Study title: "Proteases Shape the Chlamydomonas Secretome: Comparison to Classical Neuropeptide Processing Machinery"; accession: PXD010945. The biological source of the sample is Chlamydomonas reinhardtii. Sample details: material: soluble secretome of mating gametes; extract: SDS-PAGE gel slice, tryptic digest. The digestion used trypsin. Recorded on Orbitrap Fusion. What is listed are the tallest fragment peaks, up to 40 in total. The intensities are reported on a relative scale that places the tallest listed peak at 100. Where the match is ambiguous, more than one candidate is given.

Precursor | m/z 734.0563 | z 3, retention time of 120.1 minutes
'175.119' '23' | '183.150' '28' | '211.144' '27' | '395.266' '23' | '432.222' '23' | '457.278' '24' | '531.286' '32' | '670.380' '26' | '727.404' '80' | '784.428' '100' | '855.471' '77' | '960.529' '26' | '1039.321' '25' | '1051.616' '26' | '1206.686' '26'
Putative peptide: GVGLLVGVQLDM(+15.99)M(+15.99)AGPVVDAAR
Assignment confidence: 90%
Chemical formula: C94H162N26O30S2
Monoisotopic mass: 2199.1392 Da
Cleavages seen: 7 of 21
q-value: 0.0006
Source protein: acetylornithine transaminase (ARG9, A8J933)
Position in protein: 394-415
Species: Chlamydomonas reinhardtii
Precursor neutral mass: 2199.147 Da
Peak labels:
'175.119' '23' = y1 | '183.150' '28' = unknown | '211.144' '27' = unknown | '395.266' '23' = unknown | '432.222' '23' = y4 | '457.278' '24' = unknown | '531.286' '32' = y5 | '670.380' '26' = unknown | '727.404' '80' = y7 | '784.428' '100' = y8 | '855.471' '77' = y9 | '960.529' '26' = unknown | '1039.321' '25' = unknown | '1051.616' '26' = b11 | '1206.686' '26' = unknown